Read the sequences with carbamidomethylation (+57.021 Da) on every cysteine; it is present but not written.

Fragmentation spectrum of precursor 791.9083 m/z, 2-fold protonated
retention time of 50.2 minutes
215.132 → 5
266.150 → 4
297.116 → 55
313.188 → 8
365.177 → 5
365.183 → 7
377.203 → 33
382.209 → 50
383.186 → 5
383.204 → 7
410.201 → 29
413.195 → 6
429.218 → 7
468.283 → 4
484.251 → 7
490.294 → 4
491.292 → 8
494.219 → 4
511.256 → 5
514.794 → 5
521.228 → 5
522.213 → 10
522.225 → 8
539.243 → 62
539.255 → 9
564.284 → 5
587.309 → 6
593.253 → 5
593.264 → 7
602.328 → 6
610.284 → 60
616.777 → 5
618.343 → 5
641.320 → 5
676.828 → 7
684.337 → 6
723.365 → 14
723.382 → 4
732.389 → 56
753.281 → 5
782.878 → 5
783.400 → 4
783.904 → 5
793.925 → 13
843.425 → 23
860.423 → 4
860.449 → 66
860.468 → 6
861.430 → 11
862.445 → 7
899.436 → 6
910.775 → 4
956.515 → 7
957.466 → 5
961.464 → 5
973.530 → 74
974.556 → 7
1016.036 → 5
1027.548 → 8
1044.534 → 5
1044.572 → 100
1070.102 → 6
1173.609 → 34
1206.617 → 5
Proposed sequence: [Gln->pyro-Glu]-QANLEALQNQLTEK - almost certain, 99%
Precursor mass error: +1.4 ppm; Protein match: Chromosome partition protein Smc (NEF87_004941, A0ABY6HYP9); Position in protein: 319-332
Assigned peaks: b(3) = 297.12; int. ALQ = 313.19; y(3) = 377.20; a(4) = 382.21; b(4) = 410.20; int. LQNQ = 484.25; y(4) = 490.29; b(5)-H2O = 521.23; b(5)-NH3 = 522.23; b(5) = 539.24; y(10)++ = 587.31; b(6)-NH3 = 593.25; b(6) = 610.28; y(5) = 618.34; b(7) = 723.37; y(6) = 732.39; p-NH3++ = 783.40; p-NH3++ M+1 = 783.90; y(7)-NH3 = 843.43; y(7) = 860.45; y(8)-NH3 = 956.52; y(8) = 973.53; y(9)-NH3 = 1027.55; y(9) = 1044.57; y(10) = 1173.61; b(11) = 1206.62

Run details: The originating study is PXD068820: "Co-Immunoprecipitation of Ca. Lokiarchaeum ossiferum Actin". Species of origin: Candidatus Lokiarchaeum ossiferum. Sample details: material: formaldehyde-crosslinked cell lysate; treatment: anti-Lokiactin antibody pull-down; extract: immunoprecipitation, on-bead digest. Proteolysis was carried out with trypsin. Spectra were acquired on timsTOF HT.